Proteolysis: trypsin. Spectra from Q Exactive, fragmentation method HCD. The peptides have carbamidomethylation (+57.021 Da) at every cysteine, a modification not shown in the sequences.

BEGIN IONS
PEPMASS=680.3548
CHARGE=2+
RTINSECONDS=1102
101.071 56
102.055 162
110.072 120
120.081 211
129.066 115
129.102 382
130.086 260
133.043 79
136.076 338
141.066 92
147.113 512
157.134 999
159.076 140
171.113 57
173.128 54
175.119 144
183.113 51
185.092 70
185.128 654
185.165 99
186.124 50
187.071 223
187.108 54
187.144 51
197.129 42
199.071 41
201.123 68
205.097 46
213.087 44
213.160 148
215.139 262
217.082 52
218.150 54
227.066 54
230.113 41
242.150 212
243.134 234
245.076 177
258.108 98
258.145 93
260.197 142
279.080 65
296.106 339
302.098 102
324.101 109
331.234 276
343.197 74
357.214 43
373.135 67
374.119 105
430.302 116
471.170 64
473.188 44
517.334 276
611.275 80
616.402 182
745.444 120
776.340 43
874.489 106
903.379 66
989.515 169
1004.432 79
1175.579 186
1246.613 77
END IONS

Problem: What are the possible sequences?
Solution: LAGEDEEVSVAIK [99%]

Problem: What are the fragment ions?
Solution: 101.071 (internal-AG-CO); 102.055 (imm(E)); 129.066 (internal-AG); 129.102 (y1-H2O+); 130.086 (y1-NH3+); 147.113 (y1+); 157.134 (a2+); 159.076 (internal-GE-CO); 171.113 (internal-VA); 185.128 (b2+); 187.071 (internal-GE); 187.108 (internal-VS); 217.082 (internal-ED-CO); 227.066 (internal-ED-H2O); 242.150 (b3+); 245.076 (internal-ED); 258.108 (internal-AGE); 258.145 (internal-SVA); 260.197 (y2+); 302.098 (internal-GED); 331.234 (y3+); 357.214 (internal-VSVA); 373.135 (internal-AGED); 374.119 (internal-EDE); 430.302 (y4+); 473.188 (internal-DEEV); 517.334 (y5+); 616.402 (y6+); 745.444 (y7+); 874.489 (y8+); 989.515 (y9+); 1175.579 (y11+); 1246.613 (y12+)

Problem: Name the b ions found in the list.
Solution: b2 and b3.

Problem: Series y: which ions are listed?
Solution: y1, y2, y3, y4, y5, y6, y7, y8, y9, y11 and y12.

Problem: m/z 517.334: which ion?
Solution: m/z 517.334 represents y5+, namely the last 5 residues (SVAIK), charge 1+.